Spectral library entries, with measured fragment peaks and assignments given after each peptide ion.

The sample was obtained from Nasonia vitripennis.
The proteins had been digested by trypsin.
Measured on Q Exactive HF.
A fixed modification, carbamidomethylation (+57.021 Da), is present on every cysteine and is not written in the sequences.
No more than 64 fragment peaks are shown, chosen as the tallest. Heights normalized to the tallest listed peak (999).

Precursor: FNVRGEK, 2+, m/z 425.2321
1) 62.563, 10
2) 70.066, 39
3) 72.081, 65 (Imm-V)
4) 74.061, 28
5) 84.081, 193 (Imm-K-17)
6) 86.097, 152
7) 87.056, 60 (Imm-N)
8) 88.040, 15
9) 102.055, 13 (Imm-E)
10) 110.071, 41
11) 120.081, 999 (Imm-F)
12) 129.092, 12
13) 129.102, 262 (y(1)-18)
14) 130.086, 157 (y(1)-17)
15) 136.075, 27
16) 143.117, 11
17) 147.113, 178 (y(1))
18) 175.119, 13
19) 185.165, 90
20) 191.117, 12
21) 213.160, 16
22) 217.097, 74
23) 234.125, 25 (a(2))
24) 244.164, 27
25) 245.092, 32 (b(2)-17)
26) 248.159, 36
27) 249.123, 12
28) 262.119, 104 (b(2))
29) 268.127, 12
30) 333.174, 14 (y(3))
31) 341.192, 11
32) 343.187, 13 (y(6)-17^2)
33) 351.699, 76 (y(6)^2)
34) 357.181, 15
35) 416.228, 31 (prec-18^2)
36) 416.719, 65 (prec-17^2)
37) 438.734, 28
38) 460.247, 32
39) 489.275, 39 (y(4))
40) 517.283, 10 (b(4))
41) 570.334, 12 (y(5)-18)
42) 571.327, 11 (y(5)-17)
43) 572.304, 11
44) 574.296, 13
45) 588.343, 109 (y(5))
46) 636.314, 34
47) 675.352, 16 (a(6))
48) 685.365, 26 (y(6)-17)
49) 702.389, 85 (y(6))
50) 703.359, 61 (b(6))
51) 713.351, 41
52) 721.360, 11
Posterior probability: 99%